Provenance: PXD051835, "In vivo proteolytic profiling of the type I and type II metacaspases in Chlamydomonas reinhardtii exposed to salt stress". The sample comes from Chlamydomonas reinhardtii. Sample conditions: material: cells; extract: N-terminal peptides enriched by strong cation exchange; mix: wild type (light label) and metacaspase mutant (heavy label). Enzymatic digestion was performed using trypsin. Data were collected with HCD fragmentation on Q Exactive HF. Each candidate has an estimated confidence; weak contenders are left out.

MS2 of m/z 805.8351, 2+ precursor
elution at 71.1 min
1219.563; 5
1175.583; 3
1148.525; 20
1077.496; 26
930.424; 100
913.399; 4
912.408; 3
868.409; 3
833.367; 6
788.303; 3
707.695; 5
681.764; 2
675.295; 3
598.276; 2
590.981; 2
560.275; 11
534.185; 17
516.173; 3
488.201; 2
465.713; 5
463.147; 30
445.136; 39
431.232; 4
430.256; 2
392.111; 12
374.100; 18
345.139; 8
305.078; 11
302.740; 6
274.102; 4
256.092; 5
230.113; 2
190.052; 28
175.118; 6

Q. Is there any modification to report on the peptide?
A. Yes. Modification list: acetylation on the N-terminus and oxidation on M1.

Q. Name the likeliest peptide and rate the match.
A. (ac)-M(ox)DSAAFPSADEQQR
Probability correct: 99%
Runners-up: -

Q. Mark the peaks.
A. 175.118 y1, 431.232 y3, 560.275 y4, 675.295 y5, 833.367 y7, 930.424 y8, 465.713 y8++, 1077.496 y9, 1148.525 y10, 1219.563 y11, 190.052 b1, 305.078 b2, 392.111 b3, 463.147 b4, 534.185 b5, 912.408 y8-H2O, 913.399 y8-NH3, 374.100 b3-H2O, 445.136 b4-H2O, 516.173 b5-H2O, 230.113 int(SAA), 256.092 int(DSA-H2O), 274.102 int(DSA), 345.139 int(DSAA)